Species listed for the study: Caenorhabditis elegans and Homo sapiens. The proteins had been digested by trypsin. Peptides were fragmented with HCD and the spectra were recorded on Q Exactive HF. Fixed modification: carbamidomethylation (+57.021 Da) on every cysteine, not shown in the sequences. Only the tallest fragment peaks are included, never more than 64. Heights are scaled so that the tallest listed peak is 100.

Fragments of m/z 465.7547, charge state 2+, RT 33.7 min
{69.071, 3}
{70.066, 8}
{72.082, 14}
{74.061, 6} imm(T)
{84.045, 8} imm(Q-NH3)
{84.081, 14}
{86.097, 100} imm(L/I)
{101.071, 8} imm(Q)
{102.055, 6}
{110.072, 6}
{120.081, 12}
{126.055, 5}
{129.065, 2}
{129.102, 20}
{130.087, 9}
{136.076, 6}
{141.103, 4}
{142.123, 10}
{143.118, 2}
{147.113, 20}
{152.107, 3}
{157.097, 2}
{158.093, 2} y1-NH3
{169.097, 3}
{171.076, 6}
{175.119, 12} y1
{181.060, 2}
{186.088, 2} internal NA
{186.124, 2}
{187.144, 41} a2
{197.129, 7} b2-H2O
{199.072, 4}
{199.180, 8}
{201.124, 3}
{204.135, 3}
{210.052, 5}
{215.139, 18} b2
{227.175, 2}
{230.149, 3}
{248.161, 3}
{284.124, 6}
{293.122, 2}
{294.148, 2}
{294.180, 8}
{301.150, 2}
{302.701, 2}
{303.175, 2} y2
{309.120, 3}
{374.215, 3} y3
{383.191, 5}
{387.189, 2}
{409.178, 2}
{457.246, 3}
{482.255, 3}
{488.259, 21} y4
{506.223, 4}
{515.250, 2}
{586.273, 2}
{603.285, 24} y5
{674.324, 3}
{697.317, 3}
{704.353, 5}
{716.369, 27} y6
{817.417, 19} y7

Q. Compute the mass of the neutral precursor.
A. Neutral mass = 2 × (m/z − 1.00728) = 929.495 Da.

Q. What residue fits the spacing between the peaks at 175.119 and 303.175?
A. The gap amounts to 128.056; the matching residue is glutamine (Q) at residue mass 128.059.

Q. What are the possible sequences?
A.
  ITIDNAQR	99%

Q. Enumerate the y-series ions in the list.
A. y1, y2, y3, y4, y5, y6 and y7.